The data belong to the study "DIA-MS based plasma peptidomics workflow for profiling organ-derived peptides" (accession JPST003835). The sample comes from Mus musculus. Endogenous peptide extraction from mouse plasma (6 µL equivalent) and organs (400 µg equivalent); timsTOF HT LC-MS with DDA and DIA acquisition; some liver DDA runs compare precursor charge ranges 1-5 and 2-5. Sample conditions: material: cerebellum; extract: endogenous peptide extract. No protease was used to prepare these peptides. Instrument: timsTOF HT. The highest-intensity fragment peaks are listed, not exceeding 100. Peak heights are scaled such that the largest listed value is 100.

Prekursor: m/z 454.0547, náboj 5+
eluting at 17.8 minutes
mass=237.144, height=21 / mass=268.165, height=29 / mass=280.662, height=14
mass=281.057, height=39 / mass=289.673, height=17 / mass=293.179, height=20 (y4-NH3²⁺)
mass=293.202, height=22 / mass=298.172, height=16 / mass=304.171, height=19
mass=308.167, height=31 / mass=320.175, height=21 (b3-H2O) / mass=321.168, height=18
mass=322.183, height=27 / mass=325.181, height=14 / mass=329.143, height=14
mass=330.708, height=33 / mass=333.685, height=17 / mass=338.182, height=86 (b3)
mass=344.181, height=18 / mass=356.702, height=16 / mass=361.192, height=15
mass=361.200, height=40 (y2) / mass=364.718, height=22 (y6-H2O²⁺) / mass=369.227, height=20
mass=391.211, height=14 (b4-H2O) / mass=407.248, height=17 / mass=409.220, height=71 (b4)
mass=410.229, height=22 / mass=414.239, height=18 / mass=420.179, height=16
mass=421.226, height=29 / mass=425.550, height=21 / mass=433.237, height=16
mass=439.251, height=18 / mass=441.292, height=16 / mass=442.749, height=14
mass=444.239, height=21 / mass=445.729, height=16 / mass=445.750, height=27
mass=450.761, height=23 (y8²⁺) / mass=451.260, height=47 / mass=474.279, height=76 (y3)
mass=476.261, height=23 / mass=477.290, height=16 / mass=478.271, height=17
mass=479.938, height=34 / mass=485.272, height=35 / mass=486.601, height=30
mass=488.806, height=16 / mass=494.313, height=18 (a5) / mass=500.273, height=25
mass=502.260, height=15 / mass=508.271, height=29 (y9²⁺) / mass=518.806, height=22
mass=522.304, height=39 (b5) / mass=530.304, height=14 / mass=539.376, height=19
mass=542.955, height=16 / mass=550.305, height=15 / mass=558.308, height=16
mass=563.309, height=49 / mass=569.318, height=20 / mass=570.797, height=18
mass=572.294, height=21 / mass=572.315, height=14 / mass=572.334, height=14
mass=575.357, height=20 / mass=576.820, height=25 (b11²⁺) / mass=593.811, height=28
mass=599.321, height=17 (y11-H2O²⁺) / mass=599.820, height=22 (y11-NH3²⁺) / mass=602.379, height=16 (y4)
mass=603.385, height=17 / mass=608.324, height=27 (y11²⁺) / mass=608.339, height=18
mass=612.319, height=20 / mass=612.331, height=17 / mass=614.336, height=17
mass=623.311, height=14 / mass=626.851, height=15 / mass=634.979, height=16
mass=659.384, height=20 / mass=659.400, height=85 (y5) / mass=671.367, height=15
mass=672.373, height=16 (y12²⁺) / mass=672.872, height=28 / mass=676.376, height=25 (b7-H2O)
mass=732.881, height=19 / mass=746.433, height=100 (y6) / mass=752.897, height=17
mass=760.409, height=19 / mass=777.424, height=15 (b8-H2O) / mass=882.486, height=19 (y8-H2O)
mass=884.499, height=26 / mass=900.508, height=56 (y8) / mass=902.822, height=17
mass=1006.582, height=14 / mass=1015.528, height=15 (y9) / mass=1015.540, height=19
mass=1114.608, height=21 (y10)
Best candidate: TVHAITATQKTVDGPSGKLWR
Estimated confidence: 0.99
PTMs: none
Elemental formula: C100H164N30O30
Calculated monoisotopic mass: 2265.2230 Da
Error: +6.2 ppm
Bonds covered: 13 of 20
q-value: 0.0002
Stretches of unproven order: T1-H3, T6-Q9, G14-P15, W20-R21